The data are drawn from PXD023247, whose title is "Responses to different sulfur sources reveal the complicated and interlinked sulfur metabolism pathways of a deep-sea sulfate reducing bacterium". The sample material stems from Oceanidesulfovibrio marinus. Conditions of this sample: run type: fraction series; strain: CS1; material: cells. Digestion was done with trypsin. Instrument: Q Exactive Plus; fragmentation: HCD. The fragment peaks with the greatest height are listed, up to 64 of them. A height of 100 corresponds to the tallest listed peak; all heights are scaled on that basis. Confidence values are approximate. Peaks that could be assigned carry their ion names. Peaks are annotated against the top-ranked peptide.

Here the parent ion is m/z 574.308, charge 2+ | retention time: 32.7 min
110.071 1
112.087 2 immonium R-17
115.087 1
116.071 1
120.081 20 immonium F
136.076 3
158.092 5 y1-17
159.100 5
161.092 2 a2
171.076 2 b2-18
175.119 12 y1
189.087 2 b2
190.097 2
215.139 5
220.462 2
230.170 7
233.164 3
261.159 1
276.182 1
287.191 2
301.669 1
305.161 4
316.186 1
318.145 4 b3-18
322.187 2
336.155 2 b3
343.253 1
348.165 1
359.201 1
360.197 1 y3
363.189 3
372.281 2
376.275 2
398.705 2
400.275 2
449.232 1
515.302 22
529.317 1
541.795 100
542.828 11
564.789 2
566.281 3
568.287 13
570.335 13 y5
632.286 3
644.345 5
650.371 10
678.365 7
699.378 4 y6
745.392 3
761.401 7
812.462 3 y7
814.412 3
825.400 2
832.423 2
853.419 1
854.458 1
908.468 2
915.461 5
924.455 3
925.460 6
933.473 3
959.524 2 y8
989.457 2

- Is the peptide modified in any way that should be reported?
  No reportable modification.

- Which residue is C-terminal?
  Residue: arginine (R).

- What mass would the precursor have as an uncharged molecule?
  Take the m/z, subtract 1.00728, multiply what remains by 2, and you get 1146.601 Da.

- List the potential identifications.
  #1 TSFLEPLANR, probability 0.99

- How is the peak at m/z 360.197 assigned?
  Peak m/z 360.197 -> y3: the last 3 residues (ANR), charge 1+.